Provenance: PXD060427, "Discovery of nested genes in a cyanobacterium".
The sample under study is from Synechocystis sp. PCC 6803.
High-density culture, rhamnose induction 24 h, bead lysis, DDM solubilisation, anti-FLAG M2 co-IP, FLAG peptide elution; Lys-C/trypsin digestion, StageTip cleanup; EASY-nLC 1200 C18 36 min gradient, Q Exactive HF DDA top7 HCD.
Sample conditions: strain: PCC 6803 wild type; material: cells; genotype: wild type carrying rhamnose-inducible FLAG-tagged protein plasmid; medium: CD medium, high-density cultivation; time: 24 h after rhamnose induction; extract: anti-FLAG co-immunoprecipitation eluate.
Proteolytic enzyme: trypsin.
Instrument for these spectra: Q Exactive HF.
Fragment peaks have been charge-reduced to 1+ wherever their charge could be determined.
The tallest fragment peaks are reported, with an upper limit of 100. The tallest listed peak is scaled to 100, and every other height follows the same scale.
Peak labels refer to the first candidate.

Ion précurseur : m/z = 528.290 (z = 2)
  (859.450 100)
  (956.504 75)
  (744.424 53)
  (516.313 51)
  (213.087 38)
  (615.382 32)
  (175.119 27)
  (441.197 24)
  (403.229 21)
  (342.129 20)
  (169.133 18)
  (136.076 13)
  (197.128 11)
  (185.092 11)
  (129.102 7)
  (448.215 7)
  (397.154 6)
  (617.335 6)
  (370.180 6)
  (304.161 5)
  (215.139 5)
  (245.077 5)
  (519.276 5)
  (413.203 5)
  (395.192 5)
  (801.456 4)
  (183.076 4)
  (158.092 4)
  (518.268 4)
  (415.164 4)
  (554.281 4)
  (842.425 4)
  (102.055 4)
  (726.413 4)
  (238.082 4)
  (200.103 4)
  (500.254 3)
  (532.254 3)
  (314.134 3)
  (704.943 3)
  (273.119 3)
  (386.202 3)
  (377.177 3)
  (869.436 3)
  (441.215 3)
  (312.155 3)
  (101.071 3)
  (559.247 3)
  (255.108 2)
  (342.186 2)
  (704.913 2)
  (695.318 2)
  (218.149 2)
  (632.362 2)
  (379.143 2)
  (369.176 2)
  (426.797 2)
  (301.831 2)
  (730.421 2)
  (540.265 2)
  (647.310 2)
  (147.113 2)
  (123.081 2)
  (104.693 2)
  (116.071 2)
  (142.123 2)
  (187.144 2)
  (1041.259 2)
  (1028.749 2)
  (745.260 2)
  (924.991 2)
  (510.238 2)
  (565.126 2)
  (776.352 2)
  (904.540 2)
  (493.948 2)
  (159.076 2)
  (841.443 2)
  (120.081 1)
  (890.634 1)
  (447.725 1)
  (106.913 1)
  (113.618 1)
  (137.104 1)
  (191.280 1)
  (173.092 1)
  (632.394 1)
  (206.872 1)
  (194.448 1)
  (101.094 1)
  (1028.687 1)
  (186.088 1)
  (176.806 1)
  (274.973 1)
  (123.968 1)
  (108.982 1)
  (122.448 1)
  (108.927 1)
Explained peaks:
immonium E	102.055
y1-17	158.092
a2	169.133
y1	175.119
int. PD-28	185.092
b2	197.128
int. PD	213.087
int. DE	245.077
y2	304.161
b3	312.155
int. PDE	342.129
y3-17	386.202
y3	403.229
a4	413.203
b4	441.197
y4	516.313
b5	540.265
int. PDEVI	554.281
y5	615.382
y6-18	726.413
y6	744.424
y7-18	841.443
y7-17	842.425
y7	859.450
y8	956.504
Top hit: VPDEVIVER [almost certain, 99%]
Share of listed intensity explained: 73% | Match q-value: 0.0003 | Observed mass: 1054.565 Da